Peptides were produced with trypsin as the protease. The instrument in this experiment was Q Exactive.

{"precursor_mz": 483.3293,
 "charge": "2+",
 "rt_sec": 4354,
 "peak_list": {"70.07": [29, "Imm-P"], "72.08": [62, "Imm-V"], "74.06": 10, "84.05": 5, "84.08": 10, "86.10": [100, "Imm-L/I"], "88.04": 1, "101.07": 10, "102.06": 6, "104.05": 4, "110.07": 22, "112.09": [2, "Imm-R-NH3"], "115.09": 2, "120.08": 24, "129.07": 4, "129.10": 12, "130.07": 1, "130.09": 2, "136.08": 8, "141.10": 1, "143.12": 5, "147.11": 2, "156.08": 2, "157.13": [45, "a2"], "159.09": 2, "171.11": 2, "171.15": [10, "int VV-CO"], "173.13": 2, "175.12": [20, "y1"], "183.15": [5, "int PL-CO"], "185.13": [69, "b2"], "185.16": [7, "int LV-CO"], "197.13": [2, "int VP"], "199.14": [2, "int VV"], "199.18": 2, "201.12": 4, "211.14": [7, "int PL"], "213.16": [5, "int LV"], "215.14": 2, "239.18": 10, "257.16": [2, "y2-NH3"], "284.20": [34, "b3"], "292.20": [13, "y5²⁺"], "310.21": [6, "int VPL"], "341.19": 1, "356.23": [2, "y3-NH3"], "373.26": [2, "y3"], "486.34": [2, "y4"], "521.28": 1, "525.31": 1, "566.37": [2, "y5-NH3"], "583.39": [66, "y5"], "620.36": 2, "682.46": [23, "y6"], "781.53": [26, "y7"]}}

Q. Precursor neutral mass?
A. 964.644 Da, the result of (m/z minus 1.00728) times 2.

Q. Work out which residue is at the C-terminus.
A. Arginine, i.e. R.

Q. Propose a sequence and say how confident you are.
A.
- ALVVPLVVR - confident

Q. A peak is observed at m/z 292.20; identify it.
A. Assignment for m/z 292.20: y5²⁺, i.e. the last 5 residues (PLVVR), charge 2+.

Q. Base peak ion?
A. m/z 86.10 corresponds to Imm-L/I, i.e. the immonium ion of leucine or isoleucine.

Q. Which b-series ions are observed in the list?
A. b2 and b3.